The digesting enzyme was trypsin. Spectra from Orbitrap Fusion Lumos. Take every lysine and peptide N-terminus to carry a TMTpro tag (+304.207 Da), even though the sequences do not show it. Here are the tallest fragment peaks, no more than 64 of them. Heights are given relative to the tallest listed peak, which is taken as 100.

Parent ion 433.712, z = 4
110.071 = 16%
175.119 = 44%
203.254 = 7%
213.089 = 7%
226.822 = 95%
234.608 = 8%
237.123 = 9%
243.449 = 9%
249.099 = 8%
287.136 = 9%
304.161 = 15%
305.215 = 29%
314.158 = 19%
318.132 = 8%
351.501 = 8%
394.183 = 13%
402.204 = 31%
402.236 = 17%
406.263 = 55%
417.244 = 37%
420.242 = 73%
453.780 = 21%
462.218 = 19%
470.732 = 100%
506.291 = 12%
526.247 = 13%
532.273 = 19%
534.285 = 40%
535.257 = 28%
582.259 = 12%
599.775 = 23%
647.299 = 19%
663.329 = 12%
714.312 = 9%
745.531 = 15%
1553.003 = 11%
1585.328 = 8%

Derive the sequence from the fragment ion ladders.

The precursor appears at m/z 433.712 with charge 4+; its neutral mass is 1730.819 Da.

y fragments, read from the C-terminus, starting with one water and one proton (19.018):
y1 175.119: +156.101 = R
y2 304.161: +129.042 = E
y3 417.244: +113.083 = L/I
y4 532.273: +115.029 = D
y5 647.299: +115.026 = D
Delta (MH+ - last y): 1084.53 = unidentified residues

Stepping through the b ions from the N-terminus, beginning from a proton (1.007):
b1 420.242: +419.235 = D with the terminal +304.21
b2 534.285: +114.043 = N
b3 663.329: +129.044 = E

From b 663.329, y 647.299 and the neutral mass: 422.21 = unidentified residues

These steps get as far as DNE[422.21 Da]DDLER, leaving the gaps open. Each L may be isoleucine.

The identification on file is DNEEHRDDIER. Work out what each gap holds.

The gap of 422.21 is EHR, calculated 422.203.
Whole peptide: calculated 1730.814 Da, measured 1730.819.

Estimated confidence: 0.99
Peak identities:
* 175.119 = y1+
* 304.161 = y2+
* 417.244 = y3+
* 532.273 = y4+
* 647.299 = y5+
* 402.204 = y6++
* 470.732 = y7++
* 314.158 = y7+++
* 535.257 = y8++
* 599.775 = y9++
* 420.242 = b1+
* 534.285 = b2+
* 663.329 = b3+
* 287.136 = y2-NH3+
* 462.218 = y7-NH3++
* 526.247 = y8-H2O++
* 506.291 = a2+
* 110.071 = imm(H)
* 305.215 = tag ion